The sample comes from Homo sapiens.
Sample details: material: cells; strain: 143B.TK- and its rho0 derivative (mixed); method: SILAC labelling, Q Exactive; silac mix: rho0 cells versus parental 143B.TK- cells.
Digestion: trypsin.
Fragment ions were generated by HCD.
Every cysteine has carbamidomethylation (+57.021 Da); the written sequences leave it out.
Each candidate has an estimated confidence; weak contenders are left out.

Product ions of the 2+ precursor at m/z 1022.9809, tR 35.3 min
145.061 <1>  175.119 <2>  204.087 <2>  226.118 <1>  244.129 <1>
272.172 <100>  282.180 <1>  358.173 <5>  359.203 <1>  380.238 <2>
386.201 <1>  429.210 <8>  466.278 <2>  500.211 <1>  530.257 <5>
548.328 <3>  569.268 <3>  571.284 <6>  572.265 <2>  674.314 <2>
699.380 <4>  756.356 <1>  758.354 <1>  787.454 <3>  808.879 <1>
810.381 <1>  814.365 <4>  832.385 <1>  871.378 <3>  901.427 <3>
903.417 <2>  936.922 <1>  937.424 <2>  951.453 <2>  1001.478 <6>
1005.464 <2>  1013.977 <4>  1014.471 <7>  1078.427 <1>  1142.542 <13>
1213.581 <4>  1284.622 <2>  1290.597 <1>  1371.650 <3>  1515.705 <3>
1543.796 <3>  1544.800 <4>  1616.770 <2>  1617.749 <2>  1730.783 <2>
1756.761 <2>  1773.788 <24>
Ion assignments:
| m/z | ion |
|---|---|
| 175.119 | y1 |
| 272.172 | y2 |
| 571.284 | y5 |
| 699.380 | y6 |
| 1142.542 | y11 |
| 1213.581 | y12 |
| 1284.622 | y13 |
| 1371.650 | y14 |
| 1515.705 | y16 |
| 758.354 | y16++ |
| 808.879 | y17++ |
| 145.061 | b1 |
| 244.129 | b2 |
| 358.173 | b3 |
| 429.210 | b4 |
| 530.257 | b5 |
| 674.314 | b7 |
| 832.385 | b9 |
| 903.417 | b10 |
| 1773.788 | b19 |
| 226.118 | b2-H2O |
| 569.268 | b6-H2O |
| 814.365 | b9-H2O |
| 1756.761 | b19-NH3 |
| 1013.977 | parent-H2O++ |
| 1014.471 | parent-NH3++ |
| 386.201 | int(VNAT) |
| 572.265 | int(PGSSDK) |
ID: (carb)-TVNATGSSAAPGSSDKPSDPR
Confidence in the match: almost certain
Theoretical neutral mass: 2043.9457 Da; Precursor mass error: +0.7 ppm; Share of listed intensity explained: 80%; Backbone bonds with an ion: 13 of 20; Protein match: Zinc finger CCCH domain-containing protein 4 (ZC3H4, Q9UPT8); Taxon: Homo sapiens